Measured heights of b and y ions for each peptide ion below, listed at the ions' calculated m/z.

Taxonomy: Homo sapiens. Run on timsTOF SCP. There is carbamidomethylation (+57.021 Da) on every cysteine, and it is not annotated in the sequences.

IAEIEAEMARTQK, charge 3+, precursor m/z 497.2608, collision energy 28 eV
314.171	54	b3
367.703	58	y6^2
376.219	22	y3
427.255	31	b4
467.742	55	y8^2
532.264	74	y9^2
532.320	37	y4
588.806	89	y10^2
603.357	66	y5
608.306	28	b11^2
627.335	36	b6
653.327	48	y11^2
688.846	100	y12^2
734.398	78	y6
863.440	23	y7
934.477	57	y8
1063.520	36	y9

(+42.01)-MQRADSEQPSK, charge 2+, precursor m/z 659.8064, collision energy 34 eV
331.198	86	y3
459.256	60	y4
644.282	59	b5
731.314	70	b6
790.358	87	y7
860.357	63	b7
861.395	100	y8
988.415	48	b8
1172.500	69	b10

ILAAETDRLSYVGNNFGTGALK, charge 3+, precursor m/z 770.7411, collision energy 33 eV
227.175	86	b2
260.197	10	y2
298.213	100	b3
331.234	49	y3
369.250	40	b4
461.243	17	y9^2
489.303	49	y5
489.754	50	y10^2
492.280	43	b9^2
498.292	67	b5
535.796	46	b10^2
539.288	32	y11^2
546.325	54	y6
599.340	21	b6
617.327	36	b11^2
620.820	52	y12^2
666.862	55	b12^2
693.393	10	y7
695.372	66	b13^2
752.394	68	b14^2
807.436	26	y8
856.442	61	y16^2
906.966	36	y17^2
921.479	39	y9
971.487	54	y18^2
978.500	43	y10
983.552	31	b9
990.495	28	b19^2
1007.005	81	y19^2
1026.013	34	b20^2
1042.524	64	y20^2
1070.584	18	b10
1077.569	34	y11
1082.555	47	b21^2
1099.066	24	y21^2
1233.647	19	b11

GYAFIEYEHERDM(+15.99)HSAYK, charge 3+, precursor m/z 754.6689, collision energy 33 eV
292.129	63	b3
439.198	61	b4
645.288	100	y10^2
752.340	42	y6
791.341	58	y12^2
855.862	65	y13^2

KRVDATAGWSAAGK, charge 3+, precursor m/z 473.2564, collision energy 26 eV
275.171	74	y3
346.208	49	y4
433.241	81	y5
536.780	100	b10^2
570.336	73	b5
619.320	51	y6
636.328	56	b13^2
671.383	81	b6
676.341	64	y7
742.421	80	b7
747.378	55	y8
799.442	57	b8
919.463	50	y10

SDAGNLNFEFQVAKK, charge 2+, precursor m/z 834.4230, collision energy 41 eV
274.103	89	b3
331.125	75	b4
346.245	100	y3
445.168	66	b5
445.313	54	y4
558.252	86	b6
573.372	72	y5
672.295	39	b7
720.440	65	y6
849.483	64	y7
996.551	36	y8
1095.474	42	b10
1110.594	81	y9

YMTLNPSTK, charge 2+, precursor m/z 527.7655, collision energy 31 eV
248.160	32	y2
295.111	50	b2
335.193	64	y3
396.159	57	b3
432.245	83	y4
546.288	85	y5
659.372	34	y6
760.420	100	y7
891.460	44	y8

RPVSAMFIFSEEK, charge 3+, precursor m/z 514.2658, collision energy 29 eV
276.155	26	y2
320.153	45	y5^2
353.230	32	b3
376.695	27	y6^2
395.207	30	b7^2
405.198	25	y3
440.262	36	b4
492.230	54	y4
511.299	58	b5
633.321	21	b11^2
639.298	100	y5
642.339	94	b6
644.318	13	y11^2
752.383	29	y6
789.408	51	b7
899.451	10	y7
902.492	13	b8
1030.491	9	y8

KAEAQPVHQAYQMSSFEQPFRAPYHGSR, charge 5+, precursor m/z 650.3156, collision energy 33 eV
431.233	64	b8^2
456.231	47	y4
495.262	30	b9^2
528.278	25	b5
530.780	45	b10^2
594.307	100	y10^2
612.312	56	b11^2
619.295	38	y5
658.336	73	y11^2
676.341	18	b12^2
716.347	72	y6
722.858	41	y12^2
724.399	41	b7
741.862	5	b13^2
785.378	58	b14^2
787.385	36	y7
796.392	56	y13^2
839.908	58	y14^2
861.458	42	b8
883.424	73	y15^2
948.944	43	y16^2
1012.973	33	y17^2
1060.553	33	b10
1153.039	29	b20^2

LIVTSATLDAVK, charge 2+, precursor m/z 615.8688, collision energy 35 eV
227.175	72	b2
427.292	100	b4
717.414	93	y7
804.446	91	y8
1004.562	90	y10
1117.646	24	y11

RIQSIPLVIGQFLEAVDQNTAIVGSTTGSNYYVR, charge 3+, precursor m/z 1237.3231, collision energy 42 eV
270.192	100	b2
598.367	50	b5
744.378	61	y14^2
959.458	42	y8
1060.506	48	y9
1112.110	75	b20^2
1147.538	42	y10
1147.629	75	b21^2
1204.559	60	y11
1253.705	49	b23^2

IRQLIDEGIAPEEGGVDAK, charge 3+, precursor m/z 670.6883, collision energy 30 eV
451.217	77	y9^2
486.735	98	y10^2
511.335	80	b4
555.319	71	b10^2
603.846	95	b11^2
675.331	40	y7
804.373	82	y8
868.489	45	b7
901.426	100	y9
925.510	78	b8
948.987	94	y18^2
1038.594	59	b9
1109.631	35	b10

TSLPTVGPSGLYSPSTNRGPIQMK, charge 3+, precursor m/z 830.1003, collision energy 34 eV
302.171	61	b3
399.224	69	b4
599.340	52	b6
656.361	63	b7
916.970	68	y17^2
945.481	100	y18^2
995.015	39	y19^2
1045.539	92	y20^2
1094.065	69	y21^2
1173.615	46	b12